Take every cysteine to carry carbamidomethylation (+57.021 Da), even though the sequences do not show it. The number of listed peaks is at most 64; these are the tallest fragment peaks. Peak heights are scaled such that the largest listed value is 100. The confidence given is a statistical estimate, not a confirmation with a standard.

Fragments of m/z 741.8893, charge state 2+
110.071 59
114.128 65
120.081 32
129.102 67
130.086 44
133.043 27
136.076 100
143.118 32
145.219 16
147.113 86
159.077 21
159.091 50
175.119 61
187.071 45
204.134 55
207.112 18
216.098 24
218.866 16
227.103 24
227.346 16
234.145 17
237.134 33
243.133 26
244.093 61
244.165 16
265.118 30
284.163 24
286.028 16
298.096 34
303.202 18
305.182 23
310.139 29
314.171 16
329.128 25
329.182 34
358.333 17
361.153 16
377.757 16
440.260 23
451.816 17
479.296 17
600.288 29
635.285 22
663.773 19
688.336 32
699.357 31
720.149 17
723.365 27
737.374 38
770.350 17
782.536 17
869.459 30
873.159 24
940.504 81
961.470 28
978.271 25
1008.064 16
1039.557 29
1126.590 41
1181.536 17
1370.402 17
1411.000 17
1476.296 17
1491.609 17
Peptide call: GEGLSVAGIVCHVGK (prob. 99%)
Modifications: only the fixed ones
Precursor mass error: -1.3 ppm
Matched intensity: 39%
From protein: Dehydrogenase/reductase SDR family member 2, mitochondrial (DHRS2, Q13268)
Protein's organism: Homo sapiens
Neutral mass: 1481.764 Da
Order not fixed by the main ion series: G1-E2, G8-I9
Matched peaks: y1 (147.113), y2 (204.134), y3 (303.202), y4 (440.260), y5 (600.288), y6 (699.357), y8 (869.459), y9 (940.504), y10 (1039.557), y11 (1126.590), b2 (187.071), b3 (244.093), y1-H2O (129.102), y1-NH3 (130.086), a2 (159.077), a3 (216.098), Imm-H (110.071), Imm-C(cam) (133.043)

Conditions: Origin (species): Homo sapiens. Sample details: clinical group: histologically normal; time: adult; material: urinary bladder; extract: basic reversed-phase peptide fractionation; method: basic reversed-phase fractionation, LTQ Orbitrap Elite; fraction: 21. Fragmentation type: HCD.